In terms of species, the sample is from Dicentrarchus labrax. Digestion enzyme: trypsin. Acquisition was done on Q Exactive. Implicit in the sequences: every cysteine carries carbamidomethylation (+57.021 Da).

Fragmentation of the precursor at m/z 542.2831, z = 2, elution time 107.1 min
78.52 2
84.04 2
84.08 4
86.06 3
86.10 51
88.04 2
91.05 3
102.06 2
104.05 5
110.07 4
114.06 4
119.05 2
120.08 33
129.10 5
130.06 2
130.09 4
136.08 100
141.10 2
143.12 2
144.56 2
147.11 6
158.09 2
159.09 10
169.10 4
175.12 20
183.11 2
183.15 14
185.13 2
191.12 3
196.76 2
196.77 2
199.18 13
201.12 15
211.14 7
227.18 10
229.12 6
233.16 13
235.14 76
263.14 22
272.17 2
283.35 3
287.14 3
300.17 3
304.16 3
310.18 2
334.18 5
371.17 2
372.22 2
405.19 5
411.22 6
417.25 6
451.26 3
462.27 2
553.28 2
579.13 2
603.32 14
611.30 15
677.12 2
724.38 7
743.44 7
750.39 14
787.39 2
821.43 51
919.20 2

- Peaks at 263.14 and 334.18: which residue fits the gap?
  Here the gap is 71.04, a match for alanine (A) with its residue mass of 71.04.

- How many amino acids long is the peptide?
  Residues: 8.

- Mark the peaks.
  y(1): 175.12
y(2): 304.16
y(3): 417.25
y(4): 603.32
y(5): 750.39
y(6): 821.43
y(6) 2+: 411.22
b(2): 263.14
b(3): 334.18
y(1)-NH3: 158.09
y(2)-NH3: 287.14
a(2): 235.14
WL-CO internal: 272.17
WL internal: 300.17
AFW internal: 405.19
Imm-E-H2O: 84.04
Imm-L/I: 86.10
Imm-E: 102.06
Imm-F: 120.08
Imm-Y: 136.08
Imm-W: 159.09

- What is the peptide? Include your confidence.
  {"YVAFWLER": "99%"}

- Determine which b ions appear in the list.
  b2 and b3.

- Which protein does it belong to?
  Motile sperm domain containing 2 (mospd2, A0A8C4IR81), residues 132 to 139.